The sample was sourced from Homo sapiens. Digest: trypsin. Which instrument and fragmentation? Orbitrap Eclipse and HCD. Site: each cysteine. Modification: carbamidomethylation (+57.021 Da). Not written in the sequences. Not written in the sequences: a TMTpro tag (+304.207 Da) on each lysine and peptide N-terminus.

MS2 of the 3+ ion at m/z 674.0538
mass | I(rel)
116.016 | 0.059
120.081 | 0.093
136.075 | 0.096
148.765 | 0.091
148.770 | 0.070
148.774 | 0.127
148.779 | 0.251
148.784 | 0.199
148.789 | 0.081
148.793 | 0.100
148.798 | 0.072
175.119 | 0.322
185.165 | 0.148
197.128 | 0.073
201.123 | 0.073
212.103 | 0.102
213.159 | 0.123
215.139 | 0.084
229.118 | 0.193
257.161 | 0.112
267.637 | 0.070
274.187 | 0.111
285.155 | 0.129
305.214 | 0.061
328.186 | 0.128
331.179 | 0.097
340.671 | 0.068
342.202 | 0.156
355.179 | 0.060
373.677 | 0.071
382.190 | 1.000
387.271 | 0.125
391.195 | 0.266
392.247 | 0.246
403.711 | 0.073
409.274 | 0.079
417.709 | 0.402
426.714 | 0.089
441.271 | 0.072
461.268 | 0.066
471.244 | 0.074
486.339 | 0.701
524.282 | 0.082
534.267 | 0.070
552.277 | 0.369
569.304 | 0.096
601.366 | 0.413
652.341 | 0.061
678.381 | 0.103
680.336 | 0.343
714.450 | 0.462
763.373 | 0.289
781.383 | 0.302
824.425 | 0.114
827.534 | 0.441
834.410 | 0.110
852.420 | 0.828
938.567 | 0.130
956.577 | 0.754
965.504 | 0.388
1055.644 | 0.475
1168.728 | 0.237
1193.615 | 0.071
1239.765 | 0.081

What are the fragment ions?
| m/z | ion |
|---|---|
| 175.12 | y1 +R |
| 274.19 | y2 +V |
| 387.27 | y3 +I |
| 486.34 | y4 +V |
| 601.37 | y5 +D |
| 714.45 | y6 +L |
| 827.53 | y7 +I |
| 956.58 | y8 +E |
| 1055.64 | y9 +V |
| 1168.73 | y10 +L |
| 1239.77 | y11 +A |
| 392.25 | b1 +S |
| 552.28 | b2 +C |
| 680.34 | b3 +Q |
| 781.38 | b4 +T |
| 852.42 | b5 +A |
| 965.50 | b6 +L |
| 1193.62 | b8 +VE |
| 257.16 | y2-NH3 |
| 938.57 | y8-H2O |
| 534.27 | b2-H2O |
| 763.37 | b4-H2O |
| 834.41 | b5-H2O |
| 524.28 | a2 |
| 652.34 | a3 |
| 824.43 | a5 |
| 185.17 | internal LV-CO |
| 201.12 | internal VE-CO |
| 213.16 | internal LV |
| 229.12 | internal VE |
| 328.19 | internal LDV |
| 342.20 | internal LVE |
| 441.27 | internal ILDV |
| 471.24 | internal EILD |
| 305.21 | cleaved tag |

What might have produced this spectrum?
* SCQTALVEILDVIVR (very high)